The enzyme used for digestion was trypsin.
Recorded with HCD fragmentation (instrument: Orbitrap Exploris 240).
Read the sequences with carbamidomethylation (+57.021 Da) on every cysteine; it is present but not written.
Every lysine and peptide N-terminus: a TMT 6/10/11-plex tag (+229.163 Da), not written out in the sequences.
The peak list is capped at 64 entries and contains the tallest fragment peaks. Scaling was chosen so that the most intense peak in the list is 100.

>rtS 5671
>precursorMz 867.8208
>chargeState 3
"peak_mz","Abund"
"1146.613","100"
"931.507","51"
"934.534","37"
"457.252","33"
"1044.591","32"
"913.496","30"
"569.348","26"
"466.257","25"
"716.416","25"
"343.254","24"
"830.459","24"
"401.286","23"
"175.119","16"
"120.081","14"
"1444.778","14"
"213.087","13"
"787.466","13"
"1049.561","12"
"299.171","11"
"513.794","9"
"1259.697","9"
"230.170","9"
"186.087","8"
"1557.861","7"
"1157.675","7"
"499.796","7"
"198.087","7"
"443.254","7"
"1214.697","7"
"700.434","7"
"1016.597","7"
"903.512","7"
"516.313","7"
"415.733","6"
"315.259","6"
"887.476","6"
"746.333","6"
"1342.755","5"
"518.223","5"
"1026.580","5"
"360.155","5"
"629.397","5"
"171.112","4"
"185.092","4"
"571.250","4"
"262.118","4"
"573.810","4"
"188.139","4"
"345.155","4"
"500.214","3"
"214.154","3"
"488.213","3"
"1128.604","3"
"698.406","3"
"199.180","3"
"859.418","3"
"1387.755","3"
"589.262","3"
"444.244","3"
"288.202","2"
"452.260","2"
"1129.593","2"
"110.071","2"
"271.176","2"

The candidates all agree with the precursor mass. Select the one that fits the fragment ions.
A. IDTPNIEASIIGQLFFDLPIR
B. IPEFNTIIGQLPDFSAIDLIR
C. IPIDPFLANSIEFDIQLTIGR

B.

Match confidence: 99%
Matched peaks: immonium F 120.081, IG internal 171.112, y(1) 175.119, PD-CO internal 185.092, GQ internal 186.087, PD internal 213.087, tag ion 230.170, FN internal 262.118, y(2)-NH3 271.176, y(2) 288.202, IGQ internal 299.171, a(1) 315.259, b(1) 343.254, PDF internal 360.155, y(3) 401.286, PEFN internal 488.213, y(4) 516.313, PDFSA internal 518.223, b(3) 569.348, y(10)++ 573.810, PEFNT internal 589.262, y(5) 629.397, b(4)-H2O 698.406, y(6) 700.434, b(4) 716.416, y(7) 787.466, b(5) 830.459, a(6) 903.512, b(6)-H2O 913.496, b(6) 931.507, y(8) 934.534, a(7) 1016.597, b(7)-H2O 1026.580, b(7) 1044.591, y(9) 1049.561, y(10)-H2O 1128.604, y(10)-NH3 1129.593, y(10) 1146.613, b(8) 1157.675, b(9) 1214.697, y(11) 1259.697, b(10) 1342.755, y(12) 1387.755, y(13) 1444.778, y(14) 1557.861